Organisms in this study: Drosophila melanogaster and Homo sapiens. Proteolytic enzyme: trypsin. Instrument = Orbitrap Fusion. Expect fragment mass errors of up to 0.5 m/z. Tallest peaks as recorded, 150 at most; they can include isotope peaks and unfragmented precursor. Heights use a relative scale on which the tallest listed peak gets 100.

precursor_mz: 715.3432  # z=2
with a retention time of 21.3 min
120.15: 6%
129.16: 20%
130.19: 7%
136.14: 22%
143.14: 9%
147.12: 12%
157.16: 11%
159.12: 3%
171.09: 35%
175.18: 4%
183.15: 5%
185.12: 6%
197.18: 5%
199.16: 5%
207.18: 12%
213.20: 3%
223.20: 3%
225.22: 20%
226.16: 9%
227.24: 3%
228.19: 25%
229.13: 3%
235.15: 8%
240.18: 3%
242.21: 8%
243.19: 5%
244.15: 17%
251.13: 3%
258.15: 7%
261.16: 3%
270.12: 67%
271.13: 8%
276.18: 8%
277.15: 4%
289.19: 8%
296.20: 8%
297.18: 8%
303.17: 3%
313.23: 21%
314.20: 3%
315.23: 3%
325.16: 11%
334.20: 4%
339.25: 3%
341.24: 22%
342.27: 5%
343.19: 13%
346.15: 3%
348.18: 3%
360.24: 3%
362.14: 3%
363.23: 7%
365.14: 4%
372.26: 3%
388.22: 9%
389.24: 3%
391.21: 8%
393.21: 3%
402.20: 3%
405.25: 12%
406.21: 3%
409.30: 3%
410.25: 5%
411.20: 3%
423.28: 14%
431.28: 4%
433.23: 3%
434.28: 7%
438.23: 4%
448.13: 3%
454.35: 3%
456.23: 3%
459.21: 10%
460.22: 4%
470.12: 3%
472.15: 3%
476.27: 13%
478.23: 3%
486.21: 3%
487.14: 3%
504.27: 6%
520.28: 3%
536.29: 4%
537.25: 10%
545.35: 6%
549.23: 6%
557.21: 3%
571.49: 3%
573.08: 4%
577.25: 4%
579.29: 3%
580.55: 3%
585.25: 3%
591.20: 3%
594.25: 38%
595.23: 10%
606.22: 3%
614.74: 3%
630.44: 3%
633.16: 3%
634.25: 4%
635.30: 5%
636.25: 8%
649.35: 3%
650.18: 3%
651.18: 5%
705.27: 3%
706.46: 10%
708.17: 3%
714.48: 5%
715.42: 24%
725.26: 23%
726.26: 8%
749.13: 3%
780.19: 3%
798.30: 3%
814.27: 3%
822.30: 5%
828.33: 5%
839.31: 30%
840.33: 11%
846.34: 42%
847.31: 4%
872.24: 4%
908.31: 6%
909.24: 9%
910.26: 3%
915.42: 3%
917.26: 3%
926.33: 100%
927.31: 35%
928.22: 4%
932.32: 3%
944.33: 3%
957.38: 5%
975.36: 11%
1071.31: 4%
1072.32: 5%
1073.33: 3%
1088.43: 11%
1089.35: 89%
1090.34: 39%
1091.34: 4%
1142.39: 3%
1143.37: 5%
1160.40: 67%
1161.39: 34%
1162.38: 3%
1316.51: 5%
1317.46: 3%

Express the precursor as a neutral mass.
Taking the proton mass 1.00728 off the m/z and then multiplying by 2 gives 1428.672 Da.

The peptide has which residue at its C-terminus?
That is lysine (K).

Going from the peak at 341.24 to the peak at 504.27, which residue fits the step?
The peaks are 163.03 apart, matching tyrosine (Y) with residue mass 163.06.

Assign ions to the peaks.
* 136.14 = immonium Y
* 143.14 = a2
* 147.12 = y1
* 171.09 = b2
* 242.21 = a3
* 270.12 = b3
* 276.18 = y2
* 313.23 = a4
* 341.24 = b4
* 405.25 = y3-H2O
* 423.28 = y3
* 476.27 = a5
* 486.21 = b5-H2O
* 504.27 = b5
* 537.25 = y4
* 577.25 = y5-NH3
* 591.20 = b6
* 594.25 = y5
* 595.23 = y5 iso1
* 705.27 = b7
* 706.46 = parent-H2O++
* 725.26 = y6
* 726.26 = y6 iso1
* 822.30 = y7-NH3
* 839.31 = y7
* 840.33 = y7 iso1
* 908.31 = y8-H2O
* 909.24 = y8-NH3
* 910.26 = y8-NH3 iso1
* 926.33 = y8
* 927.31 = y8 iso1
* 1089.35 = y9
* 1090.34 = y9 iso1
* 1142.39 = y10-H2O
* 1160.40 = y10
* 1161.39 = y10 iso1
* 1316.51 = y12
* 1317.46 = y12 iso1

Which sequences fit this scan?
LGVAYSNMGNFEK (firm)

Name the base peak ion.
What appears at m/z 926.33 is y8, namely the last 8 residues (SNMGNFEK), charge 1+.